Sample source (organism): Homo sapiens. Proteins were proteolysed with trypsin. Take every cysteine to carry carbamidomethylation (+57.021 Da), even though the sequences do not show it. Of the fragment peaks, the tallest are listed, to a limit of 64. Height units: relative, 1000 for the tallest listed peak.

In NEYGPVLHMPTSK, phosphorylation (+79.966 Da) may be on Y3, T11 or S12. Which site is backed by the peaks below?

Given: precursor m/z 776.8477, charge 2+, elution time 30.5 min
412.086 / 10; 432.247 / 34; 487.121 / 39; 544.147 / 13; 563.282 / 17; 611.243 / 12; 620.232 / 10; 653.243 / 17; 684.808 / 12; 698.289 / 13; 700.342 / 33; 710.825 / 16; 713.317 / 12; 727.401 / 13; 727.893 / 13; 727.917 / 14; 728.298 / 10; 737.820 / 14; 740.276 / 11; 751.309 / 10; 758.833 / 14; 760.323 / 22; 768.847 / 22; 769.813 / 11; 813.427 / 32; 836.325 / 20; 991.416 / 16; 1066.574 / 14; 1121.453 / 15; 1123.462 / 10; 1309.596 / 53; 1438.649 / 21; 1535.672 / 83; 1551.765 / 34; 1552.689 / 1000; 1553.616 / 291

The location is Y3: NEY[+79.9663]GPVLHMPTSK. The site that agrees with y4 at 432.247, b3 at 487.121 and y6 at 700.342 is Y3 and not T11. A fit to y4 at 432.247, b3 at 487.121 and y6 at 700.342 is obtained with Y3 and not with S12.

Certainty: 99%
Explained peaks: y4 432.25, b3 487.12, b4 544.15, y5 563.28, y6 700.34, y12-18^2 710.83, b6 740.28, y7 813.43, b7-17 836.33, y10 1066.57, b9 1121.45, y11 1309.60, y12 1438.65, p 1552.69